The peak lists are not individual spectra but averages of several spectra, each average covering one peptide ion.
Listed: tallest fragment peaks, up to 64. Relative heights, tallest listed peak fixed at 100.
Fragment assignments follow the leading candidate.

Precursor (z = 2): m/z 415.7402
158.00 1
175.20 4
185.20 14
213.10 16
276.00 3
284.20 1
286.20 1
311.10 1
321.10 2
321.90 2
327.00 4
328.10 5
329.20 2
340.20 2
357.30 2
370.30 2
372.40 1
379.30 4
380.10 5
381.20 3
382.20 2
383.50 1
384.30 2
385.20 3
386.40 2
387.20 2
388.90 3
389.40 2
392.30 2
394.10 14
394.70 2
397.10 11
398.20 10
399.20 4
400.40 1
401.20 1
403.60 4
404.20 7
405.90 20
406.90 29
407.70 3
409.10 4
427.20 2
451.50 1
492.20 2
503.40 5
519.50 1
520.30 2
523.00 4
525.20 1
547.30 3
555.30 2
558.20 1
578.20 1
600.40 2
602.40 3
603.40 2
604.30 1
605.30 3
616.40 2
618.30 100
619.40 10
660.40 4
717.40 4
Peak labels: y1 at 175.20 | y2 at 276.00 | y3 at 404.20 | y4 at 503.40 | y5 at 618.30 | y6 at 717.40 | b2 at 213.10 | b3 at 328.10 | a2 at 185.20 | parent-18^2 at 406.90 | y5+i at 619.40
Assignment: IVDVQTR
ID confidence: very high, 99%
Runners-up: none
Mods: none; Formula: C35H63N11O12; Calculated monoisotopic mass: 829.4658 Da; Protein match: U3 small nucleolar RNA-associated protein 21 homolog (SPCC1672.07, O14053); Protein positions: 556-562; Protein's organism: Schizosaccharomyces pombe; Order not fixed by the main ion series: none

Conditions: Sampled organism(s): Schizosaccharomyces pombe. Fragmentation technique: CID. Fragment tolerance: 0.5 m/z.